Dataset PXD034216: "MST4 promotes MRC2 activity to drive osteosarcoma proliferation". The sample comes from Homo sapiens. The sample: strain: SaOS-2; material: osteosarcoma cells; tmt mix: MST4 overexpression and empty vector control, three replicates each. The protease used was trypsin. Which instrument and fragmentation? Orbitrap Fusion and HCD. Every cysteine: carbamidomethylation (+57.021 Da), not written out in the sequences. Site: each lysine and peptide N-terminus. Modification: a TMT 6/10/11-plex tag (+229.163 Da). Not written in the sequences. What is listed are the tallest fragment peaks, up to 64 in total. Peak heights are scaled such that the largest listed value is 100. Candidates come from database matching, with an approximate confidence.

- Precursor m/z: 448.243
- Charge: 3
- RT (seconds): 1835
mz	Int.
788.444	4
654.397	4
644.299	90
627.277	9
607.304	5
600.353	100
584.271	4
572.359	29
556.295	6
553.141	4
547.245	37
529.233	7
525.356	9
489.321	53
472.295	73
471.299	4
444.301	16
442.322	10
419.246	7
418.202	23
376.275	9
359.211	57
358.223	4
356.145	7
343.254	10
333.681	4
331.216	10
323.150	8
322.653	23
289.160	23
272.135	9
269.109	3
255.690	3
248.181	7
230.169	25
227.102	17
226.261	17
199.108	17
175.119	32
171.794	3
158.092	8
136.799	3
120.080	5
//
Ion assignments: y1 +R at 175.119 | y2 +N at 289.160 | y3 +E at 418.202 | y4 +E at 547.245 | y5 +P at 644.299 | y5++ at 322.653 | b1 +E at 359.211 | b2 +L at 472.295 | b3 +Q at 600.353 | y1-NH3 at 158.092 | y2-NH3 at 272.135 | y4-H2O at 529.233 | y5-NH3 at 627.277 | a1 at 331.216 | a2 at 444.301 | a3 at 572.359 | internal PE-CO at 199.108 | internal PE at 227.102 | internal PEE at 356.145 | tag ion at 230.169
Rank 1: ELQVPEENR 0.99
Molecular formula: C54[13C]4H96N15[15N]O20 | Monoisotopic mass: 1341.7091 Da | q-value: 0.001 | Measured neutral mass: 1341.707 Da | Residues the ladder does not order: none